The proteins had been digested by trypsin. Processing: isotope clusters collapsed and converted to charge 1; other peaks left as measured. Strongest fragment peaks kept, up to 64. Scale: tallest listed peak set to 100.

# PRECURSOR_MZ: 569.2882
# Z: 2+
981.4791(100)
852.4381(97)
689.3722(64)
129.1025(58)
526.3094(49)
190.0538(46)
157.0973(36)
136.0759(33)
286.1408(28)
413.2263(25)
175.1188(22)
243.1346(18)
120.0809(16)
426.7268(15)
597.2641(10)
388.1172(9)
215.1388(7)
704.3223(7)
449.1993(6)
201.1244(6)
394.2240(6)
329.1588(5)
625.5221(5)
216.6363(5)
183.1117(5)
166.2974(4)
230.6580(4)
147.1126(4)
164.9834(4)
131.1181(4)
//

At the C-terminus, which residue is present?
The residue is arginine (R).

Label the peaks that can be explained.
129.1025 → a1+
136.0759 → immonium Y
157.0973 → b1+
175.1188 → y1+
215.1388 → int(IT)
286.1408 → b2+
413.2263 → y3+
426.7268 → y6++
449.1993 → b3+
526.3094 → y4+
689.3722 → y5+
852.4381 → y6+
981.4791 → y7+

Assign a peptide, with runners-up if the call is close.
1. [Carbamyl]-IEYYITHR, probability 85%

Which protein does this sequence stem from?
Beta-lactamase-like protein 2 homolog (LOC113501039, A0A7E5WBM1, Trichoplusia ni), residues 208 to 215.

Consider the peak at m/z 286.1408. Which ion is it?
m/z 286.1408 is b2+: the first 2 residues (IE), charge 1+.